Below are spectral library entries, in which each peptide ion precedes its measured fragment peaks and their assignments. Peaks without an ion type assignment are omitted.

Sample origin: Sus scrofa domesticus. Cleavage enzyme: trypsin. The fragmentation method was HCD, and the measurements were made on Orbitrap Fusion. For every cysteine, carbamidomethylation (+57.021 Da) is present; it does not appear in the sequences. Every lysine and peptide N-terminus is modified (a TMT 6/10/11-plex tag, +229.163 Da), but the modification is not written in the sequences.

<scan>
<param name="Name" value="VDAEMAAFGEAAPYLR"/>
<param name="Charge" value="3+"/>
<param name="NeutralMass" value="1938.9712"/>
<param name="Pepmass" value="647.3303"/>
<mz>102.055 104.053 120.081 136.076 175.119 230.170 233.128 261.124 444.265 515.304 531.293 548.318 616.349 619.356 644.345 690.393 775.384 819.436 846.422 876.455 917.458 1023.523</mz>
<ab>10 17 100 30 31 65 9 13 12 12 14 36 14 22 88 28 58 11 42 43 37 12</ab>
<assignment>"imm E" "imm M" "imm F" "imm Y" "y1" "intact tag" "internal-PY-CO" "internal-PY" "b2" "b3" "y4-NH3" "y4" "a4" "y5" "b4" "y6" "b5" "y7" "b6" "y8" "b7" "y9"</assignment>
</scan>
Estimated probability: 99%

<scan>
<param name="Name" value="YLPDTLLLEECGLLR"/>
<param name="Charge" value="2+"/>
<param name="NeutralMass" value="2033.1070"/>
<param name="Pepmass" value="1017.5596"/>
<mz>136.075 175.119 230.170 271.177 314.134 365.238 393.233 427.219 478.323 506.317 540.303 618.339 718.396 747.381 819.451 876.422 932.529 1008.552 1045.610 1102.590 1316.721 1528.796 1529.804</mz>
<ab>7 21 100 5 9 27 90 5 19 52 5 11 20 12 5 5 9 6 8 5 15 11 13</ab>
<assignment>"imm Y" "y1" "intact tag" "y2-NH3" "internal-PDT" "a1" "b1" "internal-LPDT" "a2" "b2" "internal-PDTLL" "y5" "b4" "y6" "b5" "y7" "b6" "p-H2O 2+" "b7" "y9" "y11" "y13" "y13 M+1"</assignment>
</scan>
Estimated probability: 99%

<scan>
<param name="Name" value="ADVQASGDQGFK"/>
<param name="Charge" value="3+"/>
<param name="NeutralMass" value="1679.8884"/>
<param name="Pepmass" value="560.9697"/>
<mz>101.071 120.081 230.170 260.087 376.275 416.234 487.307 515.302 523.344 580.364 615.365 643.360 691.397 708.422 714.397 801.426 880.469 973.473</mz>
<ab>12 19 77 10 100 54 12 51 27 62 10 61 19 10 26 10 7 9</ab>
<assignment>"imm Q" "imm F" "intact tag" "internal-SGD" "y1" "b2" "a3" "b3" "y2" "y3" "a4" "b4" "y4-NH3" "y4" "b5" "b6" "y6" "b8"</assignment>
</scan>
Estimated probability: 99%

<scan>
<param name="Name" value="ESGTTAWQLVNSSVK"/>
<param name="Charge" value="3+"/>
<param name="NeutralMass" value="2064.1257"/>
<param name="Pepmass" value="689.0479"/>
<mz>101.071 159.092 230.170 376.276 475.344 562.376 604.318 649.407 705.362 763.450 776.398 862.516 934.485 962.478 1090.535</mz>
<ab>9 51 100 66 18 17 17 17 20 31 80 12 10 15 13</ab>
<assignment>"imm Q" "imm W" "intact tag" "y1" "y2" "y3" "b4" "y4" "b5" "y5" "b6" "y6" "a7" "b7" "b8"</assignment>
</scan>
Estimated probability: 99%

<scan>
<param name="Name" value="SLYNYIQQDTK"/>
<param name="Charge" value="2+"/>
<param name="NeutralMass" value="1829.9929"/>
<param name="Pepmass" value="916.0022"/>
<mz>230.170 289.207 317.202 376.276 402.291 430.286 477.323 565.354 575.344 592.351 593.350 679.397 707.392 720.409 831.443 842.460 848.467 870.455 906.992 907.491 961.550 983.539 1111.596 1124.614 1238.654 1354.680 1401.714</mz>
<ab>100 9 35 29 13 36 71 9 12 18 27 6 42 19 9 21 24 44 6 19 15 22 8 8 10 9 6</ab>
<assignment>"intact tag" "a1" "b1" "y1" "a2" "b2" "y2" "a3" "b3-H2O" "y3" "b3" "a4" "b4" "y4" "y5-NH3" "a5" "y5" "b5" "p-H2O 2+" "p-NH3 2+" "y6" "b6" "b7" "y7" "y8" "b9" "y9"</assignment>
</scan>
Estimated probability: 99%